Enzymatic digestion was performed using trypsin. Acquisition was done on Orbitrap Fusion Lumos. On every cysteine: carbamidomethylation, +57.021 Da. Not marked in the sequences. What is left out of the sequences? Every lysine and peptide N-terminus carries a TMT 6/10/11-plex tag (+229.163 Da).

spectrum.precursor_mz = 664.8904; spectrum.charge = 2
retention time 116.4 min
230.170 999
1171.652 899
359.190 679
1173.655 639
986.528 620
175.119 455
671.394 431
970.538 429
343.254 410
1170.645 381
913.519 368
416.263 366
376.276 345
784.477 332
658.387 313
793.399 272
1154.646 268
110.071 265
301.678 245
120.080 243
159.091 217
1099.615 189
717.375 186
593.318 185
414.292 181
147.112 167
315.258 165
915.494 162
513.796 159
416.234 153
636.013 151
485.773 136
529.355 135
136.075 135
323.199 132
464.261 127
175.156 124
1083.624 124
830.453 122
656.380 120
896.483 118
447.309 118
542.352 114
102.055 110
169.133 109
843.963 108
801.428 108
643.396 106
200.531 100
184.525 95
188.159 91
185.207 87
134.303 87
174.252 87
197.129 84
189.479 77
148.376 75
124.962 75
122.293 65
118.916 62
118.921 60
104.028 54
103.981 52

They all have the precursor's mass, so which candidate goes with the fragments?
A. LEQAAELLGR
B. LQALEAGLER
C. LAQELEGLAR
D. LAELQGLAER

C
The b and y ions that match come to 6 for A, 6 for B, 13 for C and 7 for D.

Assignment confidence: confident, 99%
Fragment annotation: {"y1 +R": 175.119, "y4 +GLA": 416.263, "y6 +LE": 658.387, "y8 +QE": 915.494, "y9 +A": 986.528, "b1 +L": 343.254, "b2 +A": 414.292, "b3 +Q": 542.352, "b4 +E": 671.394, "b5 +L": 784.477, "b6 +E": 913.519, "b7 +G": 970.538, "b8 +L": 1083.624, "b6-NH3": 896.483, "a1": 315.258, "a4": 643.396, "precursor-NH3^2": 656.380, "immonium E": 102.055, "tag ion": 230.170}